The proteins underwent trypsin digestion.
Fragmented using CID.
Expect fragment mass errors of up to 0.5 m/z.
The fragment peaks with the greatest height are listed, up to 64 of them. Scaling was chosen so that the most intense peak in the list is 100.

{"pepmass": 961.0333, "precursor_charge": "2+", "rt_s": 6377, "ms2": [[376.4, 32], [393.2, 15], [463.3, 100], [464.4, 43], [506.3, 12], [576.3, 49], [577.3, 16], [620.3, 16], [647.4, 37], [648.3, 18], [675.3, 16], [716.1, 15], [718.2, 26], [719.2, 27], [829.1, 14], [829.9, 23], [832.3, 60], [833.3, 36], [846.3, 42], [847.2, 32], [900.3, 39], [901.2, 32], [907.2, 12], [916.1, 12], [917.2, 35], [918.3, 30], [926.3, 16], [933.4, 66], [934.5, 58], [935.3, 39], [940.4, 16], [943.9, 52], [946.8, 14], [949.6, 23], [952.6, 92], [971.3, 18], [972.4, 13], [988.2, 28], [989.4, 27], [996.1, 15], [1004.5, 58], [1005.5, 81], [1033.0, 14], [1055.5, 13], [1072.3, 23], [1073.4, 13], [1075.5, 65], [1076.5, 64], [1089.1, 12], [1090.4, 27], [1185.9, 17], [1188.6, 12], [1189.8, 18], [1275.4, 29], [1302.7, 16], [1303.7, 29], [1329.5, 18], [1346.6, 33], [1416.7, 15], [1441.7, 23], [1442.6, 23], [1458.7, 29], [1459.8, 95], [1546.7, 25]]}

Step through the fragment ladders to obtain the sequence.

The neutral mass is 1920.052 Da for the 2+ precursor at m/z 961.0333.

The y-ion series, read from the C-terminus, with a start of 19.018 (water plus a proton):
y1 376.4: +357.4 = K(+229.16)
y2 463.3: +86.9 = S
y3 576.3: +113.0 = L/I
y4 647.4: +71.1 = A
y5 718.2: +70.8 = A
y6 832.3: +114.1 = N
y7 933.4: +101.1 = T
y8 1004.5: +71.1 = A
y9 1075.5: +71.0 = A
y10 1188.6: +113.1 = L/I
y11 1302.7: +114.1 = N
Step from the final y ion to the whole peptide (MH+): 618.4 = unidentified residues

b ladder (N-terminus first), start = proton (1.007):
b 393.2: +392.2 = unidentified residues
b 506.3: +113.1 = L/I
b 846.3: +340.0 = unidentified residues
b 917.2: +70.9 = A
b 988.2: +71.0 = A
b 1458.7: +470.5 = maybe K(+229.16) + L/I; order not shown
What is left from the last b ion to MH+ less water: 444.3 = maybe K(+229.16) + S; order not shown

Joining the ladders at b 506.3 and y 1302.7: 113.1 = L/I

Putting the steps together: <gap 392.2>LLNLAATNAALSK[TMT6plex]. This is not a full sequence. L = Leu or Ile.

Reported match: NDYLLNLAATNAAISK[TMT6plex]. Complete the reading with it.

392.2 = NDY (calculated 392.133)
Calculated mass 1920.052 Da; observed 1920.052 Da.

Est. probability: 99%
Ions assigned:
- 376.4: y(1)
- 463.3: y(2)
- 576.3: y(3)
- 647.4: y(4)
- 718.2: y(5)
- 832.3: y(6)
- 933.4: y(7)
- 1004.5: y(8)
- 1075.5: y(9)
- 1188.6: y(10)
- 1302.7: y(11)
- 393.2: b(3)
- 506.3: b(4)
- 846.3: b(7)
- 917.2: b(8)
- 988.2: b(9)
- 1458.7: b(14)
- 716.1: b(6)-NH3
- 971.3: b(9)-NH3
- 1072.3: b(10)-NH3
- 1441.7: b(14)-NH3
- 464.4: y(2) M+1
- 577.3: y(3) M+1
- 648.3: y(4) M+1
- 833.3: y(6) M+1
- 972.4: b(9)-NH3 M+1
- 1073.4: b(10)-NH3 M+1
- 1442.6: b(14)-NH3 M+1